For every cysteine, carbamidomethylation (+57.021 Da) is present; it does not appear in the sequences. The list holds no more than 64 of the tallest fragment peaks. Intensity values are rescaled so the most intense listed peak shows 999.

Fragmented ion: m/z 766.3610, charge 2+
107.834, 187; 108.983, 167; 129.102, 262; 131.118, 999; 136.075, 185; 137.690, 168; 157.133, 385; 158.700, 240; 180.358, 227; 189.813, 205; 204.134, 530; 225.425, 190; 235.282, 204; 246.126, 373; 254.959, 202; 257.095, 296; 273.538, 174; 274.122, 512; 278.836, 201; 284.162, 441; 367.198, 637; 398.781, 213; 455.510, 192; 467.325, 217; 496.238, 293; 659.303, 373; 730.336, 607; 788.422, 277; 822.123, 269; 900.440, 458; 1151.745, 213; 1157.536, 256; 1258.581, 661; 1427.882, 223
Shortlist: {"LCTEQGIAYEYGK": 0.99}
PTMs: only the fixed ones | Formula: C67H102N16O23S | Precursor mass error: +3.3 ppm | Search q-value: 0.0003 | Measured neutral mass: 1530.707 Da | Stretches of unproven order: L1-C2, E4-Q5, G6-I7, G12-K13
Identified fragments: 129.102 -> y1-H2O; 136.075 -> immonium Y; 204.134 -> y2; 246.126 -> a2; 274.122 -> b2; 367.198 -> y3; 496.238 -> y4; 659.303 -> y5; 730.336 -> y6; 900.440 -> y8; 1157.536 -> y10; 1258.581 -> y11

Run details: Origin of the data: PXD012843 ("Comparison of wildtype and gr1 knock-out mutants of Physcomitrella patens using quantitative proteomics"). Sample species: Physcomitrium patens. Sample details: material: protonema; treatment: high light; time: 1 h; mixed genotypes: wild type background (plastid roGFP2 sensor line) and gr1 knockout. The enzyme used for digestion was trypsin. The measurements used Q Exactive as the mass spectrometer and HCD for fragmentation.